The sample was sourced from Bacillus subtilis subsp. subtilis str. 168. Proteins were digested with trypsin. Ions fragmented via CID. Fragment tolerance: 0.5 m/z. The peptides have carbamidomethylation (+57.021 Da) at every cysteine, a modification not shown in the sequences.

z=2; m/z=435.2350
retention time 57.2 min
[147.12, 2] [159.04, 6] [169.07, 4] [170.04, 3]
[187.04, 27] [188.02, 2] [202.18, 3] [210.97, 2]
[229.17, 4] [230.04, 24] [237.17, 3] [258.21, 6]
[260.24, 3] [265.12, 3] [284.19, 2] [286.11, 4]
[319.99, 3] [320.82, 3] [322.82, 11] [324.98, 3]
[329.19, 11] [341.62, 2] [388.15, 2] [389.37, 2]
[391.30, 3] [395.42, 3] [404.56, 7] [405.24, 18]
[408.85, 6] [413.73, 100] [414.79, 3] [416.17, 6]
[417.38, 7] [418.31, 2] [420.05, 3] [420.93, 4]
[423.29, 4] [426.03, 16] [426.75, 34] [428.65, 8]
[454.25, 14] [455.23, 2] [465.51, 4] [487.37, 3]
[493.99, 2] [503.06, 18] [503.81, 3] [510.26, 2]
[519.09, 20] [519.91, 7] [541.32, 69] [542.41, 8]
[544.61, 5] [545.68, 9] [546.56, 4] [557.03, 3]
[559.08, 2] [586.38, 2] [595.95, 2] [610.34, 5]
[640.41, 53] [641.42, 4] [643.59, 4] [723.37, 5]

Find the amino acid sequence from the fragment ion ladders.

Precursor neutral mass is 868.455 Da (m/z 435.2350, charge state 2+).

The y-ion series, read from the C-terminus, with a start of 19.018 (water plus a proton):
y1 147.12: +128.10 = K/Q
y2 260.24: +113.12 = L/I
y4 454.25: +194.01 = perhaps G + H, or P + P (order unknown)
y5 541.32: +87.07 = S
y6 640.41: +99.09 = V
Going from the last y ion to the whole peptide (MH+): 229.05 = perhaps D + N, or K/Q + T (order unknown)

For the b series, read from the N-terminus and start from a proton (1.007):
b ion 230.04: +229.03 = perhaps D + N, or K/Q + T (order unknown)
b ion 329.19: +99.15 = V
b ion 416.17: +86.98 = S
b ion 610.34: +194.17 = perhaps G + H, or P + P (order unknown)
b ion 723.37: +113.03 = L/I
From: last b ion; to: whole peptide (MH+ - H2O); difference: 128.08 = K/Q

These steps get as far as <229.03>VS<194.17>L(K/Q), leaving the gaps open. Each L may be isoleucine.

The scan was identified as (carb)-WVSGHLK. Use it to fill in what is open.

The gap of 229.03 is (carb)-W, calculated 229.085.
The gap of 194.17 is GH, calculated 194.080.
The peptide's calculated mass is 868.456 Da.

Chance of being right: 90%
Labelled peaks: 147.12 is y1 | 260.24 is y2 | 454.25 is y4 | 541.32 is y5 | 640.41 is y6 | 230.04 is b1 | 329.19 is b2 | 416.17 is b3 | 610.34 is b5 | 723.37 is b6 | 202.18 is a1 | 388.15 is a3 | 426.03 is precursor-H2O²⁺ | 159.04 is immonium W | 542.41 is y5+i | 641.42 is y6+i